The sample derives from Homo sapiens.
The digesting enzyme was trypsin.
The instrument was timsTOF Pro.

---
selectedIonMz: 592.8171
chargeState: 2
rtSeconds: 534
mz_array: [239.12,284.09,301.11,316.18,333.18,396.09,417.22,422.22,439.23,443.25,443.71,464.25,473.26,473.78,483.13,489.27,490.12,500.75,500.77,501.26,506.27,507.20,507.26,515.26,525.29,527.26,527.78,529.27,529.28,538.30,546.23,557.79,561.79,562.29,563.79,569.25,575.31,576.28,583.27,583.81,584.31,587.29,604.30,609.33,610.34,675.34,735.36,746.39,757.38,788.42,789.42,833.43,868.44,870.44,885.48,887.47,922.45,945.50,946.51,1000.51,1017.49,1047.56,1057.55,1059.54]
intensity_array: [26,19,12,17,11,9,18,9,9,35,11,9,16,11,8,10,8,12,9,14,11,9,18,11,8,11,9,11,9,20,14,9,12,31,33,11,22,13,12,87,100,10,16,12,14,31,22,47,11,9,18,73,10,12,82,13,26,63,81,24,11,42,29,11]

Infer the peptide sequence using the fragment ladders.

Taking the precursor at m/z 592.8171 with its charge of 2+, we get a neutral mass of 1183.620 Da.

y-ion ladder, read starting at the C-terminus, from H2O plus a proton (19.018):
y(n) 538.30: +519.28 = residues left unassigned
y(n) 609.33: +71.03 = A
y(n) 746.39: +137.06 = H
y(n) 833.43: +87.04 = S
y(n) 946.51: +113.08 = L/I
y(n) 1047.56: +101.05 = T
Remainder from the last y ion to MH+: 137.07 = H

With a proton (1.007) as the starting point, the b ladder from the N-terminus reads:
b2 239.12: +238.11 = tentatively H + T, order unknown
b4 439.23: +200.11 = tentatively L/I + S, or T + V, order unknown

The steps fix HTLSHA[gap 519.28], where a mass stands for residues that they leave open. L = Leu or Ile.

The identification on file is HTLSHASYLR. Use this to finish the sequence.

SYLR accounts for the 519.28 gap (calc. 519.281).
Peptide mass: 1183.610 Da (calculated).

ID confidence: confident, 99%
Matched peaks:
- precursor-H2O^2+ M+1, 584.31
- precursor-H2O^2+, 583.81
- y8, 946.51
- y7, 833.43
- y6, 746.39
- y9, 1047.56
- b2, 239.12
- y4, 538.30
- y7^2+, 417.22
- y5, 609.33
- b4, 439.23